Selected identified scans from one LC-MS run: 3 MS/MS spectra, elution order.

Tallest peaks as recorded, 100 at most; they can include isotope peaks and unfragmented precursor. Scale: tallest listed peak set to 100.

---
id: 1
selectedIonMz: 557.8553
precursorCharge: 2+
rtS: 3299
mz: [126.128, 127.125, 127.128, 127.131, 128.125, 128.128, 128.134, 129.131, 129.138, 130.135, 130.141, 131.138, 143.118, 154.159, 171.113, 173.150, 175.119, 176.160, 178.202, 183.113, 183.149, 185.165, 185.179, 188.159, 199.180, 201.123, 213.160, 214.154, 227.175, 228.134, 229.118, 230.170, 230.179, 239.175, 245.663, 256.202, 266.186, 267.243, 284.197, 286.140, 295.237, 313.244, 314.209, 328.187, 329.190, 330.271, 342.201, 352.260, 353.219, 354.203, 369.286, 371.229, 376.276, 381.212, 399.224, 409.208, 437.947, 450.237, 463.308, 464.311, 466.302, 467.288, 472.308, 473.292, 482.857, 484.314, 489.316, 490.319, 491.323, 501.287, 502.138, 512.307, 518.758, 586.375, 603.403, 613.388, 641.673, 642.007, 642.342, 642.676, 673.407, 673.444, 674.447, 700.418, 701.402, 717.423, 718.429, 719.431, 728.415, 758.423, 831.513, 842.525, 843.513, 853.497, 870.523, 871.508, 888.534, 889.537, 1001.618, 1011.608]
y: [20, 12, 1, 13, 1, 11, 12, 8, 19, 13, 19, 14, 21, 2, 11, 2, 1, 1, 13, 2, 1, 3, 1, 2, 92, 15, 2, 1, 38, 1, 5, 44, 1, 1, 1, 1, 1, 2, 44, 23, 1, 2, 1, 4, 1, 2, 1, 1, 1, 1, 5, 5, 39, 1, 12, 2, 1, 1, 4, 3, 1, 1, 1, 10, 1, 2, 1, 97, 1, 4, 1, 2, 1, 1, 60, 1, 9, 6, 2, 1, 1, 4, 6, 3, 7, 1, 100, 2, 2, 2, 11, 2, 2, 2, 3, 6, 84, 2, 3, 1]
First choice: IIGIDINK[+229.1629] (0.99)
Cleavages seen: 7 of 7
Peaks accounted for:
126.128	reporter
127.125	reporter
127.128	reporter
127.131	reporter
128.125	reporter
128.128	reporter
128.134	reporter
129.131	reporter
129.138	reporter
130.135	reporter
130.141	reporter
131.138	reporter
143.118	int IG-CO
171.113	int IG
199.180	a2
201.123	int ID-CO
227.175	b2
228.134	int IN
229.118	int ID
230.170	tag ion
256.202	a3
266.186	b3-H2O
284.197	b3
286.140	int GID
342.201	int IDI
376.276	y1
399.224	int IGID
472.308	y2-H2O
473.292	y2-NH3
484.314	a5
490.319	y2
491.323	y2 iso1
512.307	b5
586.375	y3-NH3
603.403	y3
700.418	y4-H2O
701.402	y4-NH3
718.429	y4
719.431	y4 iso1
831.513	y5
870.523	y6-H2O
871.508	y6-NH3
888.534	y6
889.537	y6 iso1
1001.618	y7

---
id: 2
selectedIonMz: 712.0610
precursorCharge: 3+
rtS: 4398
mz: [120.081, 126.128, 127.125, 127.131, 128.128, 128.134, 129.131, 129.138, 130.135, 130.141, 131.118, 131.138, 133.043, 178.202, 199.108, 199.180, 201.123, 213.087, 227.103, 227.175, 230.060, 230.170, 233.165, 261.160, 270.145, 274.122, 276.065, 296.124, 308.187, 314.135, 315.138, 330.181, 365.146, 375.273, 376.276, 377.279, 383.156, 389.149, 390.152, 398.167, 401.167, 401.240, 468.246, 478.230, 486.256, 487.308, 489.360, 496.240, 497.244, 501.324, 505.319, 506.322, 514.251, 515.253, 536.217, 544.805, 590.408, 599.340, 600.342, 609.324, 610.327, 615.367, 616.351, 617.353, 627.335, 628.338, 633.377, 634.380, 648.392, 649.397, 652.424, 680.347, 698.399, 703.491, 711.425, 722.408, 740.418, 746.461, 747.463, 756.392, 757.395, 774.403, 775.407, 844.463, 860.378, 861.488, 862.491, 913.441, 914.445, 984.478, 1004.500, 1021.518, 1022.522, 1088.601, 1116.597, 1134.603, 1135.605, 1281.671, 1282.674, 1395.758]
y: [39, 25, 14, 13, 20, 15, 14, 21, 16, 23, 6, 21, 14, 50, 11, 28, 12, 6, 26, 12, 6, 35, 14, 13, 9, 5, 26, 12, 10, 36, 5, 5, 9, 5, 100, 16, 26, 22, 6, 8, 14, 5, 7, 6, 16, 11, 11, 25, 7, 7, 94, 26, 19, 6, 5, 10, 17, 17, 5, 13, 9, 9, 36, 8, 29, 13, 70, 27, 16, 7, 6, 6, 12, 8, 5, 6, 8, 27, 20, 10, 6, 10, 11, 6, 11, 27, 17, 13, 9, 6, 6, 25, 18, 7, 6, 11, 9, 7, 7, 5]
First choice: ILPESSILFLC[+57.0215]DLQEK[+229.1629] (0.99)
Cleavages seen: 11 of 15
Species: Mus musculus
Peaks accounted for:
120.081	F immonium
126.128	reporter
127.125	reporter
127.131	reporter
128.128	reporter
128.134	reporter
129.131	reporter
129.138	reporter
130.135	reporter
130.141	reporter
131.138	reporter
133.043	C(cam) immonium
199.108	int PE-CO
199.180	a2
201.123	int SI
227.103	int PE
227.175	b2
230.170	tag ion
233.165	int LF-CO
261.160	int LF
274.122	int LC[+57.0215]
276.065	int C[+57.0215]D
296.124	int PES-H2O
308.187	y3-H2O^2
314.135	int PES
315.138	int PES iso1
376.276	y1
377.279	y1 iso1
389.149	int LC[+57.0215]D
390.152	int LC[+57.0215]D iso1
401.167	int PESS
401.240	int SSIL
487.308	y2-H2O
505.319	y2
506.322	y2 iso1
514.251	int PESSI
515.253	int PESSI iso1
536.217	int FLC[+57.0215]D
599.340	a6
600.342	a6 iso1
609.324	b6-H2O
610.327	b6-H2O iso1
615.367	y3-H2O
616.351	y3-NH3
617.353	y3-NH3 iso1
627.335	b6
628.338	b6 iso1
633.377	y3
634.380	y3 iso1
722.408	b7-H2O
740.418	b7
746.461	y4
747.463	y4 iso1
844.463	y5-NH3
861.488	y5
862.491	y5 iso1
1004.500	y6-NH3
1021.518	y6
1022.522	y6 iso1
1116.597	y7-H2O
1134.603	y7
1135.605	y7 iso1
1281.671	y8
1282.674	y8 iso1

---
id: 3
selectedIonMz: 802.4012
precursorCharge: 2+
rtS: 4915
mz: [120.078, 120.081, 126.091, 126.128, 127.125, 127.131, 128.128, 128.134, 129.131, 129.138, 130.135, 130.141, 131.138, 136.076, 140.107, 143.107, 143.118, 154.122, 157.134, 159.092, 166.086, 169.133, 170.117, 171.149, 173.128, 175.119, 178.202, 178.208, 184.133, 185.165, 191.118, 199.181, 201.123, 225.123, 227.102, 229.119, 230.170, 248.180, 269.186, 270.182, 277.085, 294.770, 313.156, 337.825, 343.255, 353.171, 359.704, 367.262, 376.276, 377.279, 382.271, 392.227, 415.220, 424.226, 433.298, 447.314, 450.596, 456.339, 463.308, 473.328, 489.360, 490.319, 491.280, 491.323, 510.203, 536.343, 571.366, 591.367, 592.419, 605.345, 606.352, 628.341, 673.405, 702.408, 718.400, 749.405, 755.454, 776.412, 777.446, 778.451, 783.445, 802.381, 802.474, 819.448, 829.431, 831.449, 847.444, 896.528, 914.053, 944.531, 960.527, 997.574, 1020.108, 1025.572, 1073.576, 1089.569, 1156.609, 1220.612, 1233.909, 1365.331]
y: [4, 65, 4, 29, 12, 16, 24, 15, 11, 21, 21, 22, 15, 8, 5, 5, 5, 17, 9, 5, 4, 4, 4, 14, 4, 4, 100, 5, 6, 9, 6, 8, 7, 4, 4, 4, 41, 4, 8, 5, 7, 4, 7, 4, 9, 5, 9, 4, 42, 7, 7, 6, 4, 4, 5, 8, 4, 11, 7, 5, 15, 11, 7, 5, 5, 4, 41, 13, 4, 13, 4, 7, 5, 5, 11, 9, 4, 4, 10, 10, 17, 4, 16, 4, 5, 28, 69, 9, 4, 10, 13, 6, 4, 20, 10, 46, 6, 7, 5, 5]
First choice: [+229.1629]-LLDM[+15.9949]ELEMAFF (0.99)
Cleavages seen: 10 of 10
Species: Mus musculus
Peaks accounted for:
120.081	F immonium
126.128	reporter
127.125	reporter
127.131	reporter
128.128	reporter
128.134	reporter
129.131	reporter
129.138	reporter
130.135	reporter
130.141	reporter
131.138	reporter
166.086	y1
230.170	tag ion
313.156	y2
343.255	b1
456.339	b2
571.366	b3
718.400	b4
783.445	b5-CH4SO
819.448	a5
829.431	b5-H2O
847.444	b5
896.528	b6-CH4SO
960.527	b6
1025.572	b7-CH4SO
1089.569	b7
1156.609	b8-CH4SO
1220.612	b8

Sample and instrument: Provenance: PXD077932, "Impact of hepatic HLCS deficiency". The sample is from Mus musculus. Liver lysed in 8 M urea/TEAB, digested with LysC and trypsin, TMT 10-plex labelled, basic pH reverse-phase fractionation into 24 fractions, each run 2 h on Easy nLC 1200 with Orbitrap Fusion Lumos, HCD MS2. Conditions of this sample: run type: fraction series; material: liver; genotype: Hlcs floxed; time: 24 h fasted; tmt mix: eGFP-injected control and iCre-injected Hlcs liver knockout; fraction: 5. The proteins were cleaved with trypsin. Note that the data were acquired on Orbitrap Fusion Lumos with HCD fragmentation.